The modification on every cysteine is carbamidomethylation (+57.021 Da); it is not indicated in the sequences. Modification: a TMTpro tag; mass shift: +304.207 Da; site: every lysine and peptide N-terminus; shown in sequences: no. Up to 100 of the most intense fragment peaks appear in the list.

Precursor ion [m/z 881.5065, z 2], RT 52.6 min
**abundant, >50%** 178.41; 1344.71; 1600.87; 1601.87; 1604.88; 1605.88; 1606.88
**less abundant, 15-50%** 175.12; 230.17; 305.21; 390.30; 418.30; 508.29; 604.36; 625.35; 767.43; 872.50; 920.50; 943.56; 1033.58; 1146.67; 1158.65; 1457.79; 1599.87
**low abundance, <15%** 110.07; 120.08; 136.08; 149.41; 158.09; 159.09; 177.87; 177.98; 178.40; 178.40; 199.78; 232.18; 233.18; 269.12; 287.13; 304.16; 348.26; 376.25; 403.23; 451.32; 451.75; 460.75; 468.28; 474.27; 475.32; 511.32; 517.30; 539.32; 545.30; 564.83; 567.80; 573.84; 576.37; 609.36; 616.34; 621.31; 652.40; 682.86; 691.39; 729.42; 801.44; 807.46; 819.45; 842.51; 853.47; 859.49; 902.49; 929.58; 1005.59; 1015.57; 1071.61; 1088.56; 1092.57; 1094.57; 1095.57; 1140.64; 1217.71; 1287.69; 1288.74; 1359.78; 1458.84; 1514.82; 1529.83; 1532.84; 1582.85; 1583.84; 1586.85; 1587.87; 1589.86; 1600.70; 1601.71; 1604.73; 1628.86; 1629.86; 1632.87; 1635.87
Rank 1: LGESQTLLAAAVER
ID confidence: very strong
Close rivals: none found
Mods: only the fixed ones
Chemical formula: C70[13C]7H133N19[15N]2O25
Bonds covered: 13 of 13
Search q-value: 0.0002
From protein: TATA element modulatory factor (TMF1, P82094)
Protein positions: 800-813
Taxon: Homo sapiens
Precursor neutral mass: 1760.998 Da
Order not shown by the fragments: none
Identified fragments: y1 +R 175.12; y2 +E 304.16; y3 +V 403.23; y4 +A 474.27; y5 +A 545.30; y6 +A 616.34; y7 +L 729.42; y8 +L 842.51; y9 +T 943.56; y10 +Q 1071.61; y11 +S 1158.65; y12 +E 1287.69; y13 +G 1344.71; b1 +L 418.30; b2 +G 475.32; b3 +E 604.36; b4 +S 691.39; b5 +Q 819.45; b6 +T 920.50; b7 +L 1033.58; b8 +L 1146.67; b9 +A 1217.71; b10 +A 1288.74; b11 +A 1359.78; b12 +V 1458.84; y1-17 158.09; y2-17 287.13; y11-18 1140.64; b5-18 801.44; b6-18 902.49; b7-18 1015.57; a1 390.30; a3 576.37; a7 1005.59; p-18^2 872.50; cleaved tag 305.21

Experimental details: The biological source of the sample is Homo sapiens. Digestion of the proteins employed trypsin. Recorded with HCD fragmentation (instrument: Orbitrap Fusion Lumos).